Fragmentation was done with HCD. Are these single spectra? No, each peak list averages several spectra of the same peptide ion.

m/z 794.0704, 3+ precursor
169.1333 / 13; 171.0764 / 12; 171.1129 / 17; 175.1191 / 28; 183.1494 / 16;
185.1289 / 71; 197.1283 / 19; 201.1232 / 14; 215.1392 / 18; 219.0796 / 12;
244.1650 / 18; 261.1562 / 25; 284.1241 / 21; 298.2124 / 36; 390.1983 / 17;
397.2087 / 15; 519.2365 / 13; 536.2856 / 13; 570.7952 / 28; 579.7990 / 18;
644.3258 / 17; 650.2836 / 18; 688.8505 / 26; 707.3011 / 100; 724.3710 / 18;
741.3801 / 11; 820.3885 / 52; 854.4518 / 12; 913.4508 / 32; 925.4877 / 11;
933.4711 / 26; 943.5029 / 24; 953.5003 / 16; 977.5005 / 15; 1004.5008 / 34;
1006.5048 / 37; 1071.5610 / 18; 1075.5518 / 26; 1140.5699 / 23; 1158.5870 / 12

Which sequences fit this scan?
EGFTRLPAAQSFAALLGMEEGGK
Certainty: 99%
Other candidates: none

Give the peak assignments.
  171.1129 internal LG
  185.1289 internal AL
  261.1562 y3
  298.2124 internal ALL
  390.1983 y4
  519.2365 y5
  536.2856 b10++
  570.7952 b11-H2O++
  579.7990 b11++
  644.3258 b12-H2O++
  650.2836 y6
  688.8505 b13++
  707.3011 y7
  724.3710 b14++
  820.3885 y8
  854.4518 b8-H2O
  925.4877 b9-H2O
  933.4711 y9
  943.5029 b9
  1004.5008 y10
  1071.5610 b10
  1075.5518 y11
  1140.5699 b11-H2O
  1158.5870 b11

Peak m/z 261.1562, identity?
The ion at m/z 261.1562 is y3, corresponding to the last 3 residues (GGK), charge 1+.

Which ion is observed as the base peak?
mz=707.3011; ion=y7; description=the last 7 residues (GMEEGGK), charge 1+